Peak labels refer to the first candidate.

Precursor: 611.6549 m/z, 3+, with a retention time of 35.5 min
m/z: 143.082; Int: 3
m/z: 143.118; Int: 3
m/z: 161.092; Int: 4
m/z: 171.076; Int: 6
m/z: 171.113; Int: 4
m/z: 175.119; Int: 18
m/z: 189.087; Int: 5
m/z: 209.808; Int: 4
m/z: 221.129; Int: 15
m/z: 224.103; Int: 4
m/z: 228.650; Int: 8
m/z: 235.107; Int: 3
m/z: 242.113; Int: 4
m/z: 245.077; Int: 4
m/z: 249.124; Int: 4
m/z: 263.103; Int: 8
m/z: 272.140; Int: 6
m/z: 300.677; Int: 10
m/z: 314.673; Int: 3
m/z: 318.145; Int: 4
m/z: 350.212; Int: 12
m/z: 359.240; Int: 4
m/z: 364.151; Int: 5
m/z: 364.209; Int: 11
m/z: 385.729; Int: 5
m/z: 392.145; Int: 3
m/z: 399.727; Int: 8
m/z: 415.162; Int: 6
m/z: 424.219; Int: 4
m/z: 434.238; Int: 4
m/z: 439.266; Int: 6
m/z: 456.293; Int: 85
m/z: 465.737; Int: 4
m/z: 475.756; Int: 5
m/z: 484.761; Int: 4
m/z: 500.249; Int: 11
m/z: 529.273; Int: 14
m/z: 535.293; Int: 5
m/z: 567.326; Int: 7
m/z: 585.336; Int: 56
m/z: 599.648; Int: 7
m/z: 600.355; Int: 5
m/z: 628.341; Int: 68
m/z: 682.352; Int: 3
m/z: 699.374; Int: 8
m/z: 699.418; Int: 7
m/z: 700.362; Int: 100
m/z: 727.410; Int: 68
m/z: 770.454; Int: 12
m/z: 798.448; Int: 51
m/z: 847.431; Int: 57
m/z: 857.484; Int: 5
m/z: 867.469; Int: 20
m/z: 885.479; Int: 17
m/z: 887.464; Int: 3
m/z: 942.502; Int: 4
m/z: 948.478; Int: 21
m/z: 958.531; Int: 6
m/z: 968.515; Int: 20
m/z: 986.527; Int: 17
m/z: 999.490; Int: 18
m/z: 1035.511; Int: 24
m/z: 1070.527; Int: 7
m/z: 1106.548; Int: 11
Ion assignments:
y1 175.12
y3 359.24
y4 456.29
y4++ 228.65
y5 585.34
y6 700.36
y7 847.43
y7++ 424.22
y8 948.48
y9 1035.51
y10 1106.55
b5 529.27
b6 628.34
b6++ 314.67
b7 727.41
b7++ 364.21
b8 798.45
b8++ 399.73
b9 885.48
b10 986.53
y4-NH3 439.27
y5-H2O 567.33
y6-H2O 682.35
y8-H2O++ 465.74
b9-H2O 867.47
b9-H2O++ 434.24
b10-H2O 968.52
b10-H2O++ 484.76
a7 699.42
a8 770.45
a9 857.48
a10 958.53
internal VA-CO 143.12
internal ST-CO 161.09
internal ST-H2O 171.08
internal VA 171.11
internal ST 189.09
internal TF-CO 221.13
internal FD-CO 235.11
internal DE 245.08
internal TF 249.12
internal FD 263.10
internal TFD 364.15
internal FDE 392.15
Plausible peptides:
#1 SVRGEVVASTFDEPAIR (99%)
Mods: none
Calculated monoisotopic mass: 1831.9428 Da
Share of listed intensity explained: 86%
Backbone bonds with an ion: 11 of 16
Precursor neutral mass: 1831.943 Da
Order not shown by the fragments: S1-E5, A15-I16

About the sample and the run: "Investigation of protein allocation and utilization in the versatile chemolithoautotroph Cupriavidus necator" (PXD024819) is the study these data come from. Species sampled: Cupriavidus necator H16. Recorded for this sample: strain: H16 (DSM 428); genome: GCA_000009285.2; material: whole cells; setting: chemostat steady state; medium: minimal medium, ammonium limitation (fructose carbon source); dilution rate: 0.20 per hour. The sample was digested using trypsin. Instrument = Q Exactive HF; fragmentation = HCD.